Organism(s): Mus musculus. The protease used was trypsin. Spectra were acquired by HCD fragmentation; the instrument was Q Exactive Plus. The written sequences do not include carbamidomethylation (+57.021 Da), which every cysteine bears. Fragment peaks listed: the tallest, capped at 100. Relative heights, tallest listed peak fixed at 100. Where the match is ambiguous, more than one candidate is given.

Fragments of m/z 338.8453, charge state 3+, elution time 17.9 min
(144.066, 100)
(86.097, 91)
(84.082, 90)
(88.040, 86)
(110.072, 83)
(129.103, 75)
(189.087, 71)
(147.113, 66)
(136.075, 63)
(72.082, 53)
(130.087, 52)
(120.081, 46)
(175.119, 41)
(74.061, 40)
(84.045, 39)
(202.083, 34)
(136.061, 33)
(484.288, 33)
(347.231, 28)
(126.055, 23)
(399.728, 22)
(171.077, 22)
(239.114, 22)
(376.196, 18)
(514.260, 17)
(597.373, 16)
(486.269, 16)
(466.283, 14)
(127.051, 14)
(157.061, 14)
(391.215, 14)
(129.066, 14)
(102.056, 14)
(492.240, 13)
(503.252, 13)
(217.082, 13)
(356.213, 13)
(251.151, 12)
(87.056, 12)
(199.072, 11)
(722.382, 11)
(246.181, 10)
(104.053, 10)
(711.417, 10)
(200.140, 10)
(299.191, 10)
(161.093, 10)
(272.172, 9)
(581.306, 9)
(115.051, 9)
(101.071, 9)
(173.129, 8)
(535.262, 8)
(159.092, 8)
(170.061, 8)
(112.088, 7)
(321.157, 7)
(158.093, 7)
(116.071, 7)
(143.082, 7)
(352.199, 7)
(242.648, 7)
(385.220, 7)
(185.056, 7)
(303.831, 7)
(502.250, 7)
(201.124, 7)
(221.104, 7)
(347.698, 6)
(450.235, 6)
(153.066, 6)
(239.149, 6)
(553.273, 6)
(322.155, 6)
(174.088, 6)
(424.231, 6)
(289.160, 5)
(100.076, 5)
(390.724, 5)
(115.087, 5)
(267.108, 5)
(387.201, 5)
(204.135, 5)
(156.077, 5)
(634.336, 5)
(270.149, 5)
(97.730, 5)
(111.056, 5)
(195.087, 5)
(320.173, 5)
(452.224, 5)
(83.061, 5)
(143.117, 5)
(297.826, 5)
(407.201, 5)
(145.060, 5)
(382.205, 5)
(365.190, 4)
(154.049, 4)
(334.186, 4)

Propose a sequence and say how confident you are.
{"DTSNLHTVK": "99%"}

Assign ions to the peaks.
[(147.113, "y1"), (74.061, "y1²⁺"), (246.181, "y2"), (347.231, "y3"), (484.288, "y4"), (242.648, "y4²⁺"), (597.373, "y5"), (299.191, "y5²⁺"), (711.417, "y6"), (356.213, "y6²⁺"), (399.728, "y7²⁺"), (217.082, "b2"), (129.103, "y1-H2O"), (130.087, "y1-NH3"), (466.283, "y4-H2O"), (347.698, "y6-NH3²⁺"), (390.724, "y7-H2O²⁺"), (391.215, "y7-NH3²⁺"), (199.072, "b2-H2O"), (88.040, "a1"), (189.087, "a2"), (173.129, "internal TV-CO"), (174.088, "internal SN-CO"), (201.124, "internal TV"), (202.083, "internal SN"), (221.104, "internal HT-H2O"), (239.114, "internal HT"), (251.151, "internal LH"), (334.186, "internal LHT-H2O"), (352.199, "internal LHT"), (452.224, "internal SNLH"), (72.082, "Imm-V"), (84.082, "Imm-K-NH3"), (86.097, "Imm-L/I"), (87.056, "Imm-N"), (110.072, "Imm-H")]